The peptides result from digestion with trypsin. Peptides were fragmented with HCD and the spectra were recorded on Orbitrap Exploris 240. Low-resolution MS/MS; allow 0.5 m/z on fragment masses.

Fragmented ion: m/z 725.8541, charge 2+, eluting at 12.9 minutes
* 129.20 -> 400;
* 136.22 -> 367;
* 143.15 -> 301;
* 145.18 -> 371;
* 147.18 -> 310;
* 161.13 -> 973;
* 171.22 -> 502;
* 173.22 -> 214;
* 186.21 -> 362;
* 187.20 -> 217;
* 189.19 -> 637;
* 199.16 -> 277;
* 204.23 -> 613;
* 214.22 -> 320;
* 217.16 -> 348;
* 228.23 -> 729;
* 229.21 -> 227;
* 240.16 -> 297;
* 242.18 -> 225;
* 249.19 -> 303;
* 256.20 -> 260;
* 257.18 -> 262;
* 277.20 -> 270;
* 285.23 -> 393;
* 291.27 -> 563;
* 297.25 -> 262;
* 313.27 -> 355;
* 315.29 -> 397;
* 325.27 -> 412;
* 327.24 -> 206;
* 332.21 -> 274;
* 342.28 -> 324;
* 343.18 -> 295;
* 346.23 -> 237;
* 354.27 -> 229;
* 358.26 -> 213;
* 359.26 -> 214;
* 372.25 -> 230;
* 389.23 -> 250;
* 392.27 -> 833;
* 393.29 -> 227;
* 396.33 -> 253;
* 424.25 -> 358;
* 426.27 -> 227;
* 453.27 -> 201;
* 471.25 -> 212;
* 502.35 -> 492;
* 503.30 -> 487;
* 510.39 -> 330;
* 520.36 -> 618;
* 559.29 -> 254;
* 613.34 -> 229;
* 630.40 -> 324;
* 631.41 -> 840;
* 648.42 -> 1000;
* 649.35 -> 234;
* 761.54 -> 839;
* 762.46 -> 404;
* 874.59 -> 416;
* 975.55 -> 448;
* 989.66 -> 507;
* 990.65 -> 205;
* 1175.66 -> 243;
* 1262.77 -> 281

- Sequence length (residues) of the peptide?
  The peptide is 14 residues long.

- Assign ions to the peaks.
  * 147.18 = y1
* 204.23 = y2
* 291.27 = y3
* 761.54 = y7
* 874.59 = y8
* 989.66 = y9
* 1262.77 = y12
* 189.19 = b2
* 129.20 = y1-H2O
* 186.21 = y2-H2O
* 372.25 = y7-H2O²⁺
* 171.22 = b2-H2O
* 228.23 = b3-H2O
* 315.29 = b4-H2O
* 559.29 = b6-H2O
* 161.13 = a2
* 762.46 = y7 isotope
* 990.65 = y9 isotope

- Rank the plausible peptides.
  1. TSGSEDLTQQISGK	0.99

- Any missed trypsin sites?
  No.

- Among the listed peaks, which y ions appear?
  y1, y2, y3, y7, y8, y9 and y12.

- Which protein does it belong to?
  Bee antiviral protein-1 (bap-1, A0A222LPT2), residues 986 to 999; the same sequence is also encoded elsewhere (other genes: 1).

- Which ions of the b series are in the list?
  b2.